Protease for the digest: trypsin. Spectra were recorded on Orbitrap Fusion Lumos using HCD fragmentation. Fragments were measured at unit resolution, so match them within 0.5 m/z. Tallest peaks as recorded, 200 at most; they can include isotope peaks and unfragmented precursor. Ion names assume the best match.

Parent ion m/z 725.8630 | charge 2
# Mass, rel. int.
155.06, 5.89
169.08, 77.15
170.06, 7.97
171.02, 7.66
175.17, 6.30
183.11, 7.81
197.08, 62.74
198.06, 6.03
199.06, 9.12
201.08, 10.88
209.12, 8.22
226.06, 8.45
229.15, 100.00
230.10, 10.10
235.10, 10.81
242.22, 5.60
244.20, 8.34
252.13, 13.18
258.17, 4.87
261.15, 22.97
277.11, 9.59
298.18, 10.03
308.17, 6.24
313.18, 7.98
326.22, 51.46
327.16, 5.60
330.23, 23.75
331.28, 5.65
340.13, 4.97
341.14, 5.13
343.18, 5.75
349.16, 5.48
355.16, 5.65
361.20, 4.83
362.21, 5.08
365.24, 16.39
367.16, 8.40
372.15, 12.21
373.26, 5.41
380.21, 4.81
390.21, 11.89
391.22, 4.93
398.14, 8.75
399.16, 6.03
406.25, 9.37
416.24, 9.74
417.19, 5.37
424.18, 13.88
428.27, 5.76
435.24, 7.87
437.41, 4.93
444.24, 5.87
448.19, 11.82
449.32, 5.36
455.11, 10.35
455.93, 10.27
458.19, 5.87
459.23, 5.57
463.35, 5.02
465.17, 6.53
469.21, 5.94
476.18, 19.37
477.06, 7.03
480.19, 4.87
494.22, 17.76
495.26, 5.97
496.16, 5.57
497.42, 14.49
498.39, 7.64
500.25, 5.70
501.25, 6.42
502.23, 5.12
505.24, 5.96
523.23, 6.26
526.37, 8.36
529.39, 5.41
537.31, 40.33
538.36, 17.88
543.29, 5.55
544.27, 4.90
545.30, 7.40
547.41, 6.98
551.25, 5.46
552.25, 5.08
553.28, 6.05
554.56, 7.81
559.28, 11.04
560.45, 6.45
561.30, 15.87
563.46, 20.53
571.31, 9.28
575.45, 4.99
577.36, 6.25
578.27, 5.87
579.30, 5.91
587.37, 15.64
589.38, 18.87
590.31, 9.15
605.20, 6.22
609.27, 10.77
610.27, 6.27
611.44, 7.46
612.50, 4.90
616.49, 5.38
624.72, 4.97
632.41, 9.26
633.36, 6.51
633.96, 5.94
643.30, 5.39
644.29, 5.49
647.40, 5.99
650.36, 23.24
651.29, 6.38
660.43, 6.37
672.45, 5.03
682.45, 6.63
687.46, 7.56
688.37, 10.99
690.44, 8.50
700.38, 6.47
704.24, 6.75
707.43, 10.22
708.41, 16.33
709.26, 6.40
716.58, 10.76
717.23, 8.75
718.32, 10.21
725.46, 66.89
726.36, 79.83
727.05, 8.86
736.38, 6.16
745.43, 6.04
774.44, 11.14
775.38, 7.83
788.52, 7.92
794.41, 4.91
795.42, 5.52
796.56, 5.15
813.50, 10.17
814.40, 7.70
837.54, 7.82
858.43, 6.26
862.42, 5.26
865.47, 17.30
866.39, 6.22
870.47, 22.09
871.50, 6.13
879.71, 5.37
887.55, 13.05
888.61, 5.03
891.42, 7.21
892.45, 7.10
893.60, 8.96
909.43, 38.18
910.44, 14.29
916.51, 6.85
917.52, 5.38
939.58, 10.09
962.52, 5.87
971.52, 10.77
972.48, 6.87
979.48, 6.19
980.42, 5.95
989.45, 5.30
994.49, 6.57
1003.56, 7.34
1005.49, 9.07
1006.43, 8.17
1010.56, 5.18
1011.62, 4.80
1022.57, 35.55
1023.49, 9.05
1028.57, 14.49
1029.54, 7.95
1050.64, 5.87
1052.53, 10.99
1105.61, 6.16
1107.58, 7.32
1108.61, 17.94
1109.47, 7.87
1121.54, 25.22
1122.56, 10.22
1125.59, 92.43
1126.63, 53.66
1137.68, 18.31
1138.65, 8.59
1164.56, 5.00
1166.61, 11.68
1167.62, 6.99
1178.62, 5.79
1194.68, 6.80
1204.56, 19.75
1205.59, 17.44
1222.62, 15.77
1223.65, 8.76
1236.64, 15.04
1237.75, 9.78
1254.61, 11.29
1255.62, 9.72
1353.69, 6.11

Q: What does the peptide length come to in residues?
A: The peptide is 13 residues long.

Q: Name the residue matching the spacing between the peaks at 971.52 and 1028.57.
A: The residue matching the gap of 57.05 is glycine (G), residue mass 57.02.

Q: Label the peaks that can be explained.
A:
ion	m/z
y2	261.15
y3	390.21
y4	537.31
y5	650.36
y6	813.50
y7	870.47
y8	971.52
y9	1028.57
y10	1125.59
y10 2+	563.46
y11	1254.61
y12	1353.69
b2	197.08
b3	326.22
b5	480.19
y2-NH3	244.20
y5-H2O	632.41
y6-H2O	795.42
y9-H2O	1010.56
y10-H2O	1107.58
y11-H2O	1236.64
b3-H2O	308.17
a2	169.08
a3	298.18
y4 isotope	538.36
y5 isotope	651.29
y7 isotope	871.50
y8 isotope	972.48
y9 isotope	1029.54
y10 isotope	1126.63
y11-H2O isotope	1237.75
y11 isotope	1255.62

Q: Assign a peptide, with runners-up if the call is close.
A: PVEPGTGYIFENK
Conf.: 99%

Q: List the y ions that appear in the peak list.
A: y2, y3, y4, y5, y6, y7, y8, y9, y10, y11 and y12.

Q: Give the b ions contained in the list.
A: b2, b3 and b5.